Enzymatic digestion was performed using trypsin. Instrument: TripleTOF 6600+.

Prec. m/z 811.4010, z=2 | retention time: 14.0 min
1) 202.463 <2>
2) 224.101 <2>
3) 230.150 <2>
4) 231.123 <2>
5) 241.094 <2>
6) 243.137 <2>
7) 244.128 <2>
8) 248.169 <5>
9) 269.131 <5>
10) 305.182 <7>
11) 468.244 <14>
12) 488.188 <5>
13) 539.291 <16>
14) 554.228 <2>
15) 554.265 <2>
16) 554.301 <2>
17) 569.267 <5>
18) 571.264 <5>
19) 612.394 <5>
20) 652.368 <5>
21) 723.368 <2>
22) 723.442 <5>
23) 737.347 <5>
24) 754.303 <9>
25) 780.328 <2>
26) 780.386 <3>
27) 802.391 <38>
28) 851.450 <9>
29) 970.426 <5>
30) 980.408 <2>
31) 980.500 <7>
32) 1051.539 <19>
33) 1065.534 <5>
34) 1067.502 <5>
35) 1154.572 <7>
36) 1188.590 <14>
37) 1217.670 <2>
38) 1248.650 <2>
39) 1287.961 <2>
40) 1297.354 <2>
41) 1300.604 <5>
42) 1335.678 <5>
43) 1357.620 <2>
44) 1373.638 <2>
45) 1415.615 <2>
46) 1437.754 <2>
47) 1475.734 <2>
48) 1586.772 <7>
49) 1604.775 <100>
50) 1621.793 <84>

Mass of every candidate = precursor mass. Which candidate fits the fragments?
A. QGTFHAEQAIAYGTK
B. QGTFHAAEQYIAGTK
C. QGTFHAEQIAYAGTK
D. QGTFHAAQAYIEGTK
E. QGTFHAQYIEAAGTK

A
The counts of b and y ions that match are 12 for A, 8 for B, 8 for C, 6 for D and 6 for E.

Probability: 99%
What each peak is:
m/z 305.182: y(3) +GTK
m/z 468.244: y(4) +Y
m/z 539.291: y(5) +A
m/z 652.368: y(6) +I
m/z 851.450: y(8) +QA
m/z 980.500: y(9) +E
m/z 1051.539: y(10) +A
m/z 1188.590: y(11) +H
m/z 1335.678: y(12) +F
m/z 571.264: b(5)
m/z 970.426: b(9)
m/z 1154.572: b(11) +IA
m/z 230.150: y(2)-18
m/z 1475.734: y(14)-18
m/z 554.228: b(5)-17
m/z 754.303: b(7)-17
m/z 569.267: b(11)-17^2+
m/z 1300.604: b(12)-17
m/z 1357.620: b(13)-17
m/z 802.391: precursor-18^2+
m/z 1621.793: precursor